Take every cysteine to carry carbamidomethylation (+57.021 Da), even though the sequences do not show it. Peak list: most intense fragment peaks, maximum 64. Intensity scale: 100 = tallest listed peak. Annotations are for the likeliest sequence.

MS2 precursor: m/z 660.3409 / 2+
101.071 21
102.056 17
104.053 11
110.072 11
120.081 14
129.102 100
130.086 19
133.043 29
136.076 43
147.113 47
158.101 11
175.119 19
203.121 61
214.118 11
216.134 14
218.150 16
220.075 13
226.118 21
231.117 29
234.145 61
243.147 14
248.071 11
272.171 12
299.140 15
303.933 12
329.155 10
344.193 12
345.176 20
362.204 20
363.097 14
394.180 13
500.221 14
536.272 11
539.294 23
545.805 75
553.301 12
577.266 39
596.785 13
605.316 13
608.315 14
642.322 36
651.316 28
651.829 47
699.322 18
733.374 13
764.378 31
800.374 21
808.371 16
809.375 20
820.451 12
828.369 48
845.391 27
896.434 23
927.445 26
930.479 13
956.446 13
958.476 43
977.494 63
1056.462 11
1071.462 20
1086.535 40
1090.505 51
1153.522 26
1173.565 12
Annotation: 129.102: y1-18 | 545.805: y9^2 | 234.145: y2 | 828.369: b7-17 | 147.113: y1 | 651.829: p-17^2 | 958.476: b8 | 1086.535: b9 | 845.391: b7 | 101.071: Imm-Q | 345.176: y3-17 | 362.204: y3 | 130.086: y1-17 | 299.140: b5^2 | 216.134: y2-18 | 500.221: b4 | 120.081: Imm-F | 930.479: a8 | 820.451: y7 | 344.193: y3-18 | 1173.565: b10
Peptide matches:
1. NDNRPTFLQSK - confident
Monoisotopic mass: 1318.6630 Da
Share of listed intensity explained: 42%
Backbone bonds with an ion: 7 of 10
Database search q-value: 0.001
Protein's organism: Mus musculus
Observed mass: 1318.667 Da
Specificity: one end was not made by the enzyme
Order not shown by the fragments: N1-D2, N3-R4, T6-F7

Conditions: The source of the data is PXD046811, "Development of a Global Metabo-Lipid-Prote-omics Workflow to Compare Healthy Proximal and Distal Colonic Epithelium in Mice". Species: Mus musculus. Proximal and distal colonic epithelium of healthy wild-type mice were compared using a combined metabolomics, lipidomics and proteomics workflow. Each colon region was sampled from four mice in three biopsies each. The proteomics data are label-free. Sample conditions: genotype: wild type; health: healthy. The protein sample was treated with trypsin for digestion. Acquisition details: instrument Q Exactive HF-X, fragmentation HCD.